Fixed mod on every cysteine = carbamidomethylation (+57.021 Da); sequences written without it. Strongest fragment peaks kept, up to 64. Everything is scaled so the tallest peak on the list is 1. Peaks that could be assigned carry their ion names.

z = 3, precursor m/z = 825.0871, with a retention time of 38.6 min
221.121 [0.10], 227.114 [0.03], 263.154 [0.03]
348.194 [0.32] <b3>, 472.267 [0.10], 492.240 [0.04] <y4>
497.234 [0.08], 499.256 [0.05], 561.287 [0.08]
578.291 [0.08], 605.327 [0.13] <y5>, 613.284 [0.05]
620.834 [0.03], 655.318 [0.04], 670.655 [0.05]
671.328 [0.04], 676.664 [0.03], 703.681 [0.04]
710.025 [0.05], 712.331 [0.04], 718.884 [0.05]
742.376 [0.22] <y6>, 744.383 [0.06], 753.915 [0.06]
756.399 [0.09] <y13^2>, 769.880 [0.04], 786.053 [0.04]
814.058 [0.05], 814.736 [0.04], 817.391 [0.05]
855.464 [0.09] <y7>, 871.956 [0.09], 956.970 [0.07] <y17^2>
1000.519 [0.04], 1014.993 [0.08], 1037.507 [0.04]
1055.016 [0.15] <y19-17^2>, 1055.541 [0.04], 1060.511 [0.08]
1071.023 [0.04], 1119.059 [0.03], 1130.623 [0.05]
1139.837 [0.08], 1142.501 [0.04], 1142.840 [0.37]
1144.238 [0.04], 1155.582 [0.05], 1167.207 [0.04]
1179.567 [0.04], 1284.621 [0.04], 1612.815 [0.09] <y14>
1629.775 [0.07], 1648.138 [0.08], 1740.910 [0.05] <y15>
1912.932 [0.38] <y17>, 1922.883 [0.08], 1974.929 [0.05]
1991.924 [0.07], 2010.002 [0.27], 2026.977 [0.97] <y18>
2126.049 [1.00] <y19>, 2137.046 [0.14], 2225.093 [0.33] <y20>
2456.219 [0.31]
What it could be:
1. TFVVNGDQTNLEVNSIHLTESR (confidence 99%)
Modifications: none
Molecular formula: C105H169N31O38
Backbone bonds with an ion: 11 of 21
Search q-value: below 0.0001
From protein: Outer membrane protein beta-barrel domain-containing protein (Fjoh_1789, A5FIZ8)
Protein positions: 203-224
Protein's organism: Flavobacterium johnsoniae
Residues whose order the peaks leave open: T1-F2, G6-D7, N10-S15, T19-R22

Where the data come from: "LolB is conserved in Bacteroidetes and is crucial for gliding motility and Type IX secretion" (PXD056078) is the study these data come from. Species of origin: Flavobacterium johnsoniae. Proteins were proteolysed with trypsin. MS instrument: timsTOF Pro.